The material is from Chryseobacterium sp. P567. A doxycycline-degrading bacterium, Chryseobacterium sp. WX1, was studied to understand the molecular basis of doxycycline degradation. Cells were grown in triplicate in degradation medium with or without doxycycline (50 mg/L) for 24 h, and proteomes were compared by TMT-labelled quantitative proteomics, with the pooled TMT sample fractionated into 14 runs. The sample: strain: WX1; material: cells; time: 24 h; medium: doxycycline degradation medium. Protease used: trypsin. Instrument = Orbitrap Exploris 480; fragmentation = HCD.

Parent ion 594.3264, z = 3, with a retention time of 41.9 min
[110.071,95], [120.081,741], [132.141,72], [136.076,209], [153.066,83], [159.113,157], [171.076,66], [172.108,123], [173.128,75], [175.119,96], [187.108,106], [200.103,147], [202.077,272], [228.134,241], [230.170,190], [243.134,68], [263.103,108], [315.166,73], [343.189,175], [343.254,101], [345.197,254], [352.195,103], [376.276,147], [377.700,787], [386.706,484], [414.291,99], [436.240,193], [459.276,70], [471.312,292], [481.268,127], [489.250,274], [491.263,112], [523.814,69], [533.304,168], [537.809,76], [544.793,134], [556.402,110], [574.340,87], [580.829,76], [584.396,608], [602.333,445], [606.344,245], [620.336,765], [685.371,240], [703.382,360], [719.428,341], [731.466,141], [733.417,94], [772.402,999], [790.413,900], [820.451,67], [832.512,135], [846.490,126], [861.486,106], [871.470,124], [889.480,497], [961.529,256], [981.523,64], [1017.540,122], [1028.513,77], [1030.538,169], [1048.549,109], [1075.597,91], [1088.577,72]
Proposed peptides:
1. (tmt)-LAGLFDDSISSTLGR [0.99]
Modifications: a TMT 6/10/11-plex tag on the N-terminus | Elemental formula: C75[13C]4H130N19[15N]O26 | Theoretical neutral mass: 1779.9570 Da | Explained intensity: 28% | Backbone bonds with an ion: 11 of 14 | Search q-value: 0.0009 | Measured neutral mass: 1779.957 Da | Cleavage: one end was not made by the enzyme | Stretches of unproven order: S11-G14
Matched peaks:
| m/z | ion |
|---|---|
| 120.081 | imm. F |
| 175.119 | y1 |
| 230.170 | cleaved tag |
| 343.254 | b1 |
| 414.291 | b2 |
| 471.312 | b3 |
| 533.304 | y5 |
| 556.402 | a4 |
| 584.396 | b4 |
| 620.336 | y6 |
| 731.466 | b5 |
| 733.417 | y7 |
| 820.451 | y8 |
| 846.490 | b6 |
| 1030.538 | b8-18 |
| 1048.549 | b8 |